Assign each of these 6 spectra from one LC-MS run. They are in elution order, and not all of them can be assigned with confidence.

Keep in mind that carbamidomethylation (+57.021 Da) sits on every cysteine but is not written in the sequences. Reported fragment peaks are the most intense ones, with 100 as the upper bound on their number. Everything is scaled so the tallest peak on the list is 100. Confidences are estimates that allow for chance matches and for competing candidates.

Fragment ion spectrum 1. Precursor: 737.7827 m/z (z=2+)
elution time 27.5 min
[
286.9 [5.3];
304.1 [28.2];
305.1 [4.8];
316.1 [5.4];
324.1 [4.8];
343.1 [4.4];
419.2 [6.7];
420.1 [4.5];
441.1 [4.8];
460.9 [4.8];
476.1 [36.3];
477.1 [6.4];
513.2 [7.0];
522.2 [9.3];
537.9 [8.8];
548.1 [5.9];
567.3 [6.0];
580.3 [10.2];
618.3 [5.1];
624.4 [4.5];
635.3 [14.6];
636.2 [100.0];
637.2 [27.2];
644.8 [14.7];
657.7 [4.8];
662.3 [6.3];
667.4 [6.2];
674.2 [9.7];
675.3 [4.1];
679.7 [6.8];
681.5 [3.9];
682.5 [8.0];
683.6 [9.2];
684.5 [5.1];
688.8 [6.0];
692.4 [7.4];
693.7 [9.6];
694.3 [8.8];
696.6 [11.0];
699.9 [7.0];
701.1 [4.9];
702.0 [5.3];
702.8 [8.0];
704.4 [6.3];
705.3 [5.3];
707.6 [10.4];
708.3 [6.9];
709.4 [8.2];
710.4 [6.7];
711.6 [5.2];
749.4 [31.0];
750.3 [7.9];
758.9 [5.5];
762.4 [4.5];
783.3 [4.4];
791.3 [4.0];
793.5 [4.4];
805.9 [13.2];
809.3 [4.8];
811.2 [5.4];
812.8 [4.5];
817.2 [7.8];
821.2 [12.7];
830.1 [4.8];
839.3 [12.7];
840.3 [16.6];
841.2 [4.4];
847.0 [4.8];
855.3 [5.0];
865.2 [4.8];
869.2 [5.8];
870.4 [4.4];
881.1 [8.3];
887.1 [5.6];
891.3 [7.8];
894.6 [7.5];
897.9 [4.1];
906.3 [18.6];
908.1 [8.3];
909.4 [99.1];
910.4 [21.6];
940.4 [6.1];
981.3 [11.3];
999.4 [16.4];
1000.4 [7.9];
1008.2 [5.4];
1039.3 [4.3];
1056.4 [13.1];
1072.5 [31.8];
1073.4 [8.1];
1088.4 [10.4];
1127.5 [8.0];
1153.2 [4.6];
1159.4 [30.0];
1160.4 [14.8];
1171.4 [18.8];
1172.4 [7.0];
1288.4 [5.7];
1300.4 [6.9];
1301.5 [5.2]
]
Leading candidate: GEESYCICGN(deam)ER
Posterior probability: 99%
Other possibilities: none close
Share of listed intensity explained: 58%
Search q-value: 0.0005
Order taken from the database: none
Fragment ions: 304.1 is y2, 316.1 is b3, 419.2 is y3, 476.1 is y4, 477.1 is y4 13C, 548.1 is b5-H2O, 580.3 is y9 2+, 618.3 is y5-H2O, 636.2 is y5, 637.2 is y5 13C, 644.8 is y10 2+, 708.3 is b6-H2O, 709.4 is y11 2+, 749.4 is y6, 750.3 is y6 13C, 821.2 is b7-H2O, 839.3 is b7, 891.3 is y7-H2O, 909.4 is y7, 910.4 is y7 13C, 981.3 is b8-H2O, 999.4 is b8, 1000.4 is b8 13C, 1056.4 is b9, 1072.5 is y8, 1073.4 is y8 13C, 1159.4 is y9, 1160.4 is y9 13C, 1171.4 is b10, 1172.4 is b10 13C, 1288.4 is y10, 1300.4 is b11, 1301.5 is b11 13C

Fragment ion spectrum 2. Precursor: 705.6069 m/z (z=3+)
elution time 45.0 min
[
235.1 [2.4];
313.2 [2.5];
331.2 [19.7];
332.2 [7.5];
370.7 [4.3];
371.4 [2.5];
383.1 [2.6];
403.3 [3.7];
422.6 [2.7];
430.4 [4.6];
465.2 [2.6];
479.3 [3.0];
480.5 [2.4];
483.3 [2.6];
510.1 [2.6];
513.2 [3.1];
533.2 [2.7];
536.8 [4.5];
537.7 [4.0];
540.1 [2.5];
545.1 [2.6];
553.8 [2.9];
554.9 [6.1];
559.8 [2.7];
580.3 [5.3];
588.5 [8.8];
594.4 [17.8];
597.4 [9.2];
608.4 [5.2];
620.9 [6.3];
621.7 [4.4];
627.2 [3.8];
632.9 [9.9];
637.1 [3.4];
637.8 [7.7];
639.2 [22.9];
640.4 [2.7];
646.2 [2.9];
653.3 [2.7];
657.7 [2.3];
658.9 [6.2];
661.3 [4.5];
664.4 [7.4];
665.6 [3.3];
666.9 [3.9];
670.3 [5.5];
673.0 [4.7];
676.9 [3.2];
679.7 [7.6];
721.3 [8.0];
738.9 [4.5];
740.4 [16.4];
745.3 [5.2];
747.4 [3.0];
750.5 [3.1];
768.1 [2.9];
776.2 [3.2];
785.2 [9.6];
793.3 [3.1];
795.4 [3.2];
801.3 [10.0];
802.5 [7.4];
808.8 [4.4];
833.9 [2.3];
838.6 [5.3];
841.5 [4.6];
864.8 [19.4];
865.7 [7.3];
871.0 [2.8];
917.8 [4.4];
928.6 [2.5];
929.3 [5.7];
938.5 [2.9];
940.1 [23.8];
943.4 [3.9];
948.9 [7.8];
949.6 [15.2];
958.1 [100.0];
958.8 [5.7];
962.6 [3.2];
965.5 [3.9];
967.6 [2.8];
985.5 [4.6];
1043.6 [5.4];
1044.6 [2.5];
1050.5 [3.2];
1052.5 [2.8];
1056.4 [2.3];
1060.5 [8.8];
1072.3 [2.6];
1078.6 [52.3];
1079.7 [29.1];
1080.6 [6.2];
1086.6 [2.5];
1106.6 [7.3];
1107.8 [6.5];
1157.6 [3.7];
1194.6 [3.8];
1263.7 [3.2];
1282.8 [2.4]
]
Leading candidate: SLGECCDVEDSTTCFNAK + a sodium ion in place of a proton (+21.982 Da) (site open)
Posterior probability: 90%
Other possibilities: none close
Fragment ions: 479.3 is y4, 594.4 is b10 2+, 639.2 is y5, 640.4 is y5 13C, 740.4 is y6, 785.2 is y13 2+, 841.5 is y7, 864.8 is y14 2+, 928.6 is y8, 949.6 is b16 2+, 958.1 is y16 2+, 1072.3 is b9, 1194.6 is y10

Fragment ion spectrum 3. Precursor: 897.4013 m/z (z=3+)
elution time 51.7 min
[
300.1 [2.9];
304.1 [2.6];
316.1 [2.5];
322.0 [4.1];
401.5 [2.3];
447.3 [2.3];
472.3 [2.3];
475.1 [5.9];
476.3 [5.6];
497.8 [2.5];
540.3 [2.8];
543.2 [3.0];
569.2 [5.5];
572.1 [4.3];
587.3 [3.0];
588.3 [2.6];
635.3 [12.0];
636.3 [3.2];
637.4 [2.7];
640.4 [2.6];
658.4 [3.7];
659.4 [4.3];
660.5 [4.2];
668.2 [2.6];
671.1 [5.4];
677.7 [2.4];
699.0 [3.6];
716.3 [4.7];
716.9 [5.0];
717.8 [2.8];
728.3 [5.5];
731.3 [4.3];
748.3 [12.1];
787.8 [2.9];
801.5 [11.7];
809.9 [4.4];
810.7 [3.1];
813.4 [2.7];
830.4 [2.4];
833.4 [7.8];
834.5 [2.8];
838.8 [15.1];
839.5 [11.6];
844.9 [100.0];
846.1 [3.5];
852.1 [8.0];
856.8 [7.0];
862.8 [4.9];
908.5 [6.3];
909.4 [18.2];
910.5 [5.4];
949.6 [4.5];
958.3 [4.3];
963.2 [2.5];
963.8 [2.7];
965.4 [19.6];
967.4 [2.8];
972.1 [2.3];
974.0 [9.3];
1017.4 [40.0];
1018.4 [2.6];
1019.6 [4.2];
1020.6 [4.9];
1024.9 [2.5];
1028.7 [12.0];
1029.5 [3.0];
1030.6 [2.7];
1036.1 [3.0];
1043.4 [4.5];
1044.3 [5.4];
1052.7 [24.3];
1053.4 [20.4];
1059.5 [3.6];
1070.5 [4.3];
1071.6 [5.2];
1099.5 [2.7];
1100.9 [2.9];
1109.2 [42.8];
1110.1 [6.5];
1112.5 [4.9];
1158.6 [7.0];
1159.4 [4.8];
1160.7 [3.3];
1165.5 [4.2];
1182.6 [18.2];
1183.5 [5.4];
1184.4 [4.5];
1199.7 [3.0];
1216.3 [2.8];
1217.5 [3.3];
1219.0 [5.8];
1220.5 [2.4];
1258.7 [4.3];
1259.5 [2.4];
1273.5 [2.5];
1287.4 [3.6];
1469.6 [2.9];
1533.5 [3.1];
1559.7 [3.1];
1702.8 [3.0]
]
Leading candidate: ASPAFLASQN(deam)TKGEESYCICGNER
Posterior probability: 90%
Other possibilities: none close
Share of listed intensity explained: 52%
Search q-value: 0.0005
Order taken from the database: A1-S2, P3-A4, S8-Q9, T11-E14, S16-Y17, G21-N22, E23-R24
Fragment ions: 304.1 is y2, 475.1 is y4, 587.3 is b6, 635.3 is y5, 636.3 is y5 13C, 640.4 is b7-H2O, 658.4 is b7, 748.3 is y6, 801.5 is y13 2+ or b16-H2O 2+, 838.8 is y22-H2O 3+, 844.9 is y22 3+, 852.1 is y14 2+, 908.5 is y7, 909.4 is y15 2+, 972.1 is b18 2+, 1017.4 is y17 2+, 1028.7 is b19 2+, 1052.7 is y18 2+, 1109.2 is y19 2+, 1158.6 is y9, 1182.6 is y20 2+, 1287.4 is y10, 1702.8 is y14

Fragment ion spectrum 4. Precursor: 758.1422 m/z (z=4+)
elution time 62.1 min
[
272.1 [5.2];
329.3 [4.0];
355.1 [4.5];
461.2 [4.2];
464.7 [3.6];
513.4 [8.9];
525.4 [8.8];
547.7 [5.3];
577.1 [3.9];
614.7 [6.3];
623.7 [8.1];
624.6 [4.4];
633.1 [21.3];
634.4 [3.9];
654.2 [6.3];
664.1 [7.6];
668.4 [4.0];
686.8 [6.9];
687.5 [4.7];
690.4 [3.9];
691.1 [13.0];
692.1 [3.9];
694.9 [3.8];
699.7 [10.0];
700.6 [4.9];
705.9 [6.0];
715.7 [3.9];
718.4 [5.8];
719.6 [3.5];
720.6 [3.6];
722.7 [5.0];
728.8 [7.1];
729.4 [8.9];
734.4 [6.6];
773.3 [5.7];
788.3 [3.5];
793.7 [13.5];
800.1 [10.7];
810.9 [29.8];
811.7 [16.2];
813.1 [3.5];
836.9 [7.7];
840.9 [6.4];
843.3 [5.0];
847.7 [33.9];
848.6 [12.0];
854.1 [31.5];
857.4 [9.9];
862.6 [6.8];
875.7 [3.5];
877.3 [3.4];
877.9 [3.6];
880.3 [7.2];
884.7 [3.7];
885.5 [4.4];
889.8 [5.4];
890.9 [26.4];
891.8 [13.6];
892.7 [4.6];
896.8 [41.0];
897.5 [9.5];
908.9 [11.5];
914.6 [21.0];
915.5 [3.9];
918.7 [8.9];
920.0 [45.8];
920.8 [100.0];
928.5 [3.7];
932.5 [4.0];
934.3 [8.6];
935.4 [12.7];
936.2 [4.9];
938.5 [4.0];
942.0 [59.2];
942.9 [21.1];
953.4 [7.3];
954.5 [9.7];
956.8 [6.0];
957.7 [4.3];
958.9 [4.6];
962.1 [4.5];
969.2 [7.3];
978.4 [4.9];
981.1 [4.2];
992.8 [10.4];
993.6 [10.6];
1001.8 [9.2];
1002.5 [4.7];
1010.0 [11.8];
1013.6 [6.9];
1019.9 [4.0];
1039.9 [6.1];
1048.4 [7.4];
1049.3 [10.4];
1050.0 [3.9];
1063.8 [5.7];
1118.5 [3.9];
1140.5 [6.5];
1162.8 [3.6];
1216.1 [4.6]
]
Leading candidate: NGVAQEPVHLDSPAIKHQ(deam)FLLTGDTQGR
Posterior probability: 65%
Other possibilities: N(deam)GVAQEPVHLDSPAIKHQFLLTGDTQGR, 30%
Fragment ions under the best match: 461.2 is y4, 633.1 is y6, 734.4 is y7, 847.7 is y8, 848.6 is y8 13C, 854.1 is y23 3+, 857.4 is b24 3+, 890.9 is b25 3+ or y24-H2O 3+, 896.8 is y24 3+, 897.5 is b17 2+, 920.8 is y25 3+, 932.5 is b9, 935.4 is y17 2+, 992.8 is y18 2+

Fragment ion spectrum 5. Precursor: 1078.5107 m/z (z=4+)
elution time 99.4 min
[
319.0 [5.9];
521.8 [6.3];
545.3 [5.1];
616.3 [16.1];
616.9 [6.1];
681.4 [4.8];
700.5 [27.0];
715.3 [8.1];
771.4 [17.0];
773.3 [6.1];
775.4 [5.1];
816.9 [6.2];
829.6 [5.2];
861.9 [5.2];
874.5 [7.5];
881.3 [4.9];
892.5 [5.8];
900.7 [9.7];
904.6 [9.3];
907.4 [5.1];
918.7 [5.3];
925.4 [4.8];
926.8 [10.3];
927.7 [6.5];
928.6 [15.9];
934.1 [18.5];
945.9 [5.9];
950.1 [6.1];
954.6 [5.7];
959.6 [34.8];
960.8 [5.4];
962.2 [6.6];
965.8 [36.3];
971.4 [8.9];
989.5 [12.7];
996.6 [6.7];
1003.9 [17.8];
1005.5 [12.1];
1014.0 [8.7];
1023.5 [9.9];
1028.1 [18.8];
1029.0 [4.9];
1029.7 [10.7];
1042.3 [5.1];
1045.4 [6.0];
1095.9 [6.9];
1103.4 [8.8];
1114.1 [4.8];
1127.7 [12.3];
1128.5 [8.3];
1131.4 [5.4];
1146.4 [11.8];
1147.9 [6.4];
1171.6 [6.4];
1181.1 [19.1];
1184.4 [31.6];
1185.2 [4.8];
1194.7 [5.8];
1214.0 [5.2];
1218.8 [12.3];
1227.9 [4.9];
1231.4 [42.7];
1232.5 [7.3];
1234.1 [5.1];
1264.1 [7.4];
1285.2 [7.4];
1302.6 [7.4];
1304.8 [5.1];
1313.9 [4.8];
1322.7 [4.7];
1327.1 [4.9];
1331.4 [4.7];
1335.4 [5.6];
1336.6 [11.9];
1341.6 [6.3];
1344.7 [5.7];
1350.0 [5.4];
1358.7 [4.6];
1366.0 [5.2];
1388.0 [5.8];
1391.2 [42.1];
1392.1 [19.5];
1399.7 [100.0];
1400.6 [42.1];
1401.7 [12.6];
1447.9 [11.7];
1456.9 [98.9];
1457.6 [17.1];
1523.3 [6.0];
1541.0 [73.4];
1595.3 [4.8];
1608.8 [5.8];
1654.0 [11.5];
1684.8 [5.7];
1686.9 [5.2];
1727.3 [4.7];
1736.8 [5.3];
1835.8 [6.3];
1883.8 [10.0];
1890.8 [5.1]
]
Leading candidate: YRLHDNQN(deam)GWSGDSAPVELILSDETLPAPEFSPEPESGR
Posterior probability: 65%
Other possibilities: YRLHDN(deam)QNGWSGDSAPVELILSDETLPAPEFSPEPESGR, 20%; YRLHDNQ(deam)NGWSGDSAPVELILSDETLPAPEFSPEPESGR, 10%
Fragment ions under the best match: 521.8 is b8 2+, 545.3 is y5, 616.3 is y11 2+, 700.5 is y13 2+, 715.3 is b12 2+, 771.4 is y7, 900.7 is b16 2+, 934.1 is b25 3+, 950.1 is b17 2+, 1003.9 is b27 3+, 1005.5 is y9, 1029.7 is y19 2+, 1127.7 is b20 2+, 1181.1 is b32 3+, 1184.4 is b21 2+, 1218.8 is b22-H2O 2+, 1227.9 is b22 2+, 1231.4 is y11, 1232.5 is y11 13C, 1285.2 is b23 2+, 1302.6 is y12, 1391.2 is b25-H2O 2+, 1399.7 is y13, 1400.6 is y13 13C, 1447.9 is b26-H2O 2+, 1456.9 is b26 2+, 1541.0 is b28 2+, 1654.0 is b30 2+, 1727.3 is b31 2+, 1883.8 is b34 2+

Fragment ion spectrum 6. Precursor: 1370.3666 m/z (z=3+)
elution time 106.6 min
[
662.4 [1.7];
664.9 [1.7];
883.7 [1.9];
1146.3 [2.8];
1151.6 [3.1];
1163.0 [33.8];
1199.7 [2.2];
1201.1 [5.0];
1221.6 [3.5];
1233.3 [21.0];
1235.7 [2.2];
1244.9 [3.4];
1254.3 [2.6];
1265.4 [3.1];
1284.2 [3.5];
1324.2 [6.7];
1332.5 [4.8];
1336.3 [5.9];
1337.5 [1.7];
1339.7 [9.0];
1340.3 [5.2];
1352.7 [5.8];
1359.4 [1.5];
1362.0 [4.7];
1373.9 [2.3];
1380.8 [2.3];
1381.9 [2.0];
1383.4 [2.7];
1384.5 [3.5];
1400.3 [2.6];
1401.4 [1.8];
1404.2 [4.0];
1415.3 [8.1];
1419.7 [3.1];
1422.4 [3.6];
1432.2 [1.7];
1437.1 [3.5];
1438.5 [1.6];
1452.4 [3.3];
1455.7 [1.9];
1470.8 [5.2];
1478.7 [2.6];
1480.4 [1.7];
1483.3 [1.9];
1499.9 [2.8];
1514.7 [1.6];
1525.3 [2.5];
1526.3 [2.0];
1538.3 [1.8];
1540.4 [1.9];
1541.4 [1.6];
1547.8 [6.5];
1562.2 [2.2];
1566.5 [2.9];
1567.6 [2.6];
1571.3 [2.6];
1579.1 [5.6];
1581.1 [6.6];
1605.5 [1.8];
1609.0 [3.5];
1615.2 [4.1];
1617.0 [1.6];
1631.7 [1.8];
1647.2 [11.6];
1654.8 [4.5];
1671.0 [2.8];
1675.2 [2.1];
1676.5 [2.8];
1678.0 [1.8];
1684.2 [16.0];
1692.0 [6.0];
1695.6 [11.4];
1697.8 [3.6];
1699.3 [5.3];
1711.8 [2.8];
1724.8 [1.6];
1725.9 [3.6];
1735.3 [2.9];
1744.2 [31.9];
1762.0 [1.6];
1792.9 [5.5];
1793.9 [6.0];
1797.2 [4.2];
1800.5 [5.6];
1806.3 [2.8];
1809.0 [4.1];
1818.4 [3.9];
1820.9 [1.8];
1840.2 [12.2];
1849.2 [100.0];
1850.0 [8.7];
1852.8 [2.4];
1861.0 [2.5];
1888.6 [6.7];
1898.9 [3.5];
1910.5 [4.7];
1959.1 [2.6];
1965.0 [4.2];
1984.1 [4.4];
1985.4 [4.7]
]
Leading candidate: AQLVPLPPSTYVEFTVSGTDCVAKEATEAAKCNLLAEK via the M+1 peak
Posterior probability: 60%
Other possibilities: AQLVPLPPSTYVEFTVSGTDCVAKEATEAAKCN(deam)LLAEK, 25%
Fragment ions under the best match: 1163.0 is y32 3+, 1233.3 is y23 2+ or y34 3+, 1547.8 is y14, 1647.2 is y30 2+, 1695.6 is y31 2+, 1725.9 is b16-NH3, 1744.2 is y32 2+, 1800.5 is y33 2+, 1840.2 is y34-H2O 2+ or y34-NH3 2+, 1849.2 is y34 2+

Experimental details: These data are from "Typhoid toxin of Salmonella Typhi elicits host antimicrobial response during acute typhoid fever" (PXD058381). Organism of origin: Homo sapiens. Plasma proteomics of human participants challenged with wild-type toxigenic or toxin-negative Salmonella Typhi, compared with uninfected baseline samples. The study asks which host proteins are released in response to typhoid toxin during bacteraemia. Conditions of this sample: material: blood plasma, immunodepleted of 14 abundant proteins. Proteolysis was carried out with trypsin. Peptides were fragmented with CID and the spectra were recorded on LTQ Orbitrap Elite. Low-resolution MS/MS; allow 0.5 m/z on fragment masses.